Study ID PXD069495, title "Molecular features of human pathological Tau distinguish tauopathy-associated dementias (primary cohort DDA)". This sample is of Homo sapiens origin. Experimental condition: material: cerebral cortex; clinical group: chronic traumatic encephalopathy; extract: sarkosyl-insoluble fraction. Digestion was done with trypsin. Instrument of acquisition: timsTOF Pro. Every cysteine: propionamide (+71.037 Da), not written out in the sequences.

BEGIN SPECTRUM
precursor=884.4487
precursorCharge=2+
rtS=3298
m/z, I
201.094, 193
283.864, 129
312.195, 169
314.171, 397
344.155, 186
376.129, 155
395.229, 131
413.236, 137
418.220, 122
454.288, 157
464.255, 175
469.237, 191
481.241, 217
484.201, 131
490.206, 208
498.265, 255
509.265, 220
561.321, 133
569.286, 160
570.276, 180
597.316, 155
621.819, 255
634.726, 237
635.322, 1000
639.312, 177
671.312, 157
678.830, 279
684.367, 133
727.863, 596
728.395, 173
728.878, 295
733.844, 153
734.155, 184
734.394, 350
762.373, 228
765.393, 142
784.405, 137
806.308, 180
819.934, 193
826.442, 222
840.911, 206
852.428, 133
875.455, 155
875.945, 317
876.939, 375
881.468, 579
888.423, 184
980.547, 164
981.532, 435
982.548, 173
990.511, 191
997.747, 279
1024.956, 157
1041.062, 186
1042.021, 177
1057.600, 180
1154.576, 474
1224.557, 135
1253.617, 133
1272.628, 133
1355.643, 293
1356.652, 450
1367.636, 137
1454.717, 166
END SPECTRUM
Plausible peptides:
#1 EAIVNSCVFVHQTLH [firm]
Formula: C78H122N22O23S; Monoisotopic mass: 1766.8774 Da; Neutral mass: 1766.883 Da; Cleavage: one end was not made by the enzyme
Peak assignments:
ion	m/z
y4+	498.27
y5+ +H	635.32
y6+ +V	734.39
y7+ +F	881.47
y8+ +V	980.55
y9+ +C	1154.58
y11+ +NS	1355.64
y12+ +V	1454.72
y12++	727.86
y13++ +I	784.41
y14++ +A	819.93
b3+ +EAI	314.17
b4+ +V	413.24
y4-NH3+	481.24
y9-NH3++	569.29
b4-H2O+	395.23
b5-H2O+	509.27
b11-NH3+	1253.62
precursor-H2O++	875.46
precursor-NH3++	875.95
internal NSC	376.13
y11+ 13C	1356.65